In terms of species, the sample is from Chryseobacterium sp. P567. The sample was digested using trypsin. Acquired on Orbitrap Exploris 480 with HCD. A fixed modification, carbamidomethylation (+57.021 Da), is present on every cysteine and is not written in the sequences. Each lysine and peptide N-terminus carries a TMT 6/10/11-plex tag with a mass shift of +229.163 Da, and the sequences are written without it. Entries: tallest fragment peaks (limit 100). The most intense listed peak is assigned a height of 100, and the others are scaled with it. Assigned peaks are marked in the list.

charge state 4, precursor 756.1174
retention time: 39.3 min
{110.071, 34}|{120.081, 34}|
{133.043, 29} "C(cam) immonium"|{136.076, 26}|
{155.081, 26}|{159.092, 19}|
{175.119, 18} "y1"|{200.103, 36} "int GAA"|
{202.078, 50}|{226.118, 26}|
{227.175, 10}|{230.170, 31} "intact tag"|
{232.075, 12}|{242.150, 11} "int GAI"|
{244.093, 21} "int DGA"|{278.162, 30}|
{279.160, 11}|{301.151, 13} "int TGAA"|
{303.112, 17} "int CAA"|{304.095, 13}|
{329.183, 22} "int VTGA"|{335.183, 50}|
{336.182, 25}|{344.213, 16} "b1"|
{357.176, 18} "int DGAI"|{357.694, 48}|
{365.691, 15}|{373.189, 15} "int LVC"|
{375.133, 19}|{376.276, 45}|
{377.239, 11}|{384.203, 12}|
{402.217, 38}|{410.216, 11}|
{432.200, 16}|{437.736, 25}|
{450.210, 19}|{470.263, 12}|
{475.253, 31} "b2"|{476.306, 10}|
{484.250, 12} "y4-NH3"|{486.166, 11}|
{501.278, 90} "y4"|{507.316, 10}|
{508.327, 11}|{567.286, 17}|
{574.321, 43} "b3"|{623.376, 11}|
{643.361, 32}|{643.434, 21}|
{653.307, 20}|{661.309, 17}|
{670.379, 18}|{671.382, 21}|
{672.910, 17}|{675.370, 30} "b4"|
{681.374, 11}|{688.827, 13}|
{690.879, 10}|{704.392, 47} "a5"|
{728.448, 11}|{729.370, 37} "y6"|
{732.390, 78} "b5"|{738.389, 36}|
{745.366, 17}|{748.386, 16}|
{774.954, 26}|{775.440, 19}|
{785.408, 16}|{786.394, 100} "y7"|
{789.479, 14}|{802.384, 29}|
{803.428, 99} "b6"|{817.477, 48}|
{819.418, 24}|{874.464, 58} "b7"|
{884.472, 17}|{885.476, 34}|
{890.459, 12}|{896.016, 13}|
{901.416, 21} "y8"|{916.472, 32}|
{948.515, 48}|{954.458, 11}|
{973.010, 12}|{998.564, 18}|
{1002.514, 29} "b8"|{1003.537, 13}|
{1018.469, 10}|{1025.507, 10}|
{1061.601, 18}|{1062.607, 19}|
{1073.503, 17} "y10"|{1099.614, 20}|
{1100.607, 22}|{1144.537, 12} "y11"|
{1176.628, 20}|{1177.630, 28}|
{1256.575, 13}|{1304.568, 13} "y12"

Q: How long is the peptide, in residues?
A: Residues: 27.

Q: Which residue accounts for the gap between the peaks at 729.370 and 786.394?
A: Subtraction gives 57.024, which matches the residue mass of glycine (G) (57.021).

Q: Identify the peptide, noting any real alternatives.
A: NMVTGAAQM[+15.9949]DGAILVCAATDGPMPQTR (99%)

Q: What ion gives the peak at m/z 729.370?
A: mz=729.370; ion=y6; description=the last 6 residues (PMPQTR), charge 1+

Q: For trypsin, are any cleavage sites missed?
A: None present.

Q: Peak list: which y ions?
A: y1, y4, y6, y7, y8, y10, y11 and y12.